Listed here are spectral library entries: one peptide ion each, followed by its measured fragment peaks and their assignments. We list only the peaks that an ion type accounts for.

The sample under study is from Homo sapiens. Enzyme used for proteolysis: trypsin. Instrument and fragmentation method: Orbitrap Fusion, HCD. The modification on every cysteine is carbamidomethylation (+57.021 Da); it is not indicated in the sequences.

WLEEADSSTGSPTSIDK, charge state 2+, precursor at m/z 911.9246
[
147.112   80 (y1+)
159.091   228 (immonium W)
243.133   80 (int. LE)
259.092   126 (int. EE)
262.139   230 (y2+)
272.175   999 (a2+)
300.170   466 (b2+)
330.128   89 (int. EEA)
372.174   91 (int. LEE)
429.212   247 (b3+)
443.214   86 (int. LEEA)
445.156   83 (int. EEAD)
462.255   125 (y4+)
558.254   222 (b4+)
601.295   58 (a5+)
629.290   170 (b5+)
660.355   595 (y6+)
744.316   196 (b6+)
747.385   111 (y7+)
804.405   437 (y8+)
902.915   73 (precursor-H2O++)
903.400   105 (precursor-NH3++)
905.452   364 (y9+)
974.467   67 (y10-H2O+)
992.487   334 (y10+)
1079.519   503 (y11+)
1194.543   785 (y12+)
1265.581   647 (y13+)
1376.603   111 (y14-H2O+)
1394.624   461 (y14+)
1505.650   120 (y15-H2O+)
1523.662   931 (y15+)
1636.737   157 (y16+)
]
Probability correct: 0.99

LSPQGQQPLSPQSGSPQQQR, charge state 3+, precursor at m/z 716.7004
[
175.118   270 (y1+)
298.176   130 (b3+)
328.676   204 (y5++)
539.257   325 (int. PQGQQ)
547.770   224 (y10-H2O++)
548.264   200 (y10-NH3++)
556.775   999 (y10++)
600.289   343 (y11++)
656.343   509 (y5+)
696.356   172 (y13-H2O++)
705.358   368 (y13++)
705.858   456 (y13++ isotope)
739.373   430 (b7+)
743.379   135 (y6+)
800.399   373 (y7+)
887.429   588 (y8+)
949.506   174 (b9+)
1015.482   147 (y9+)
1036.536   178 (b10+)
1112.539   511 (y10+)
1199.573   199 (y11+)
]
Probability correct: 0.99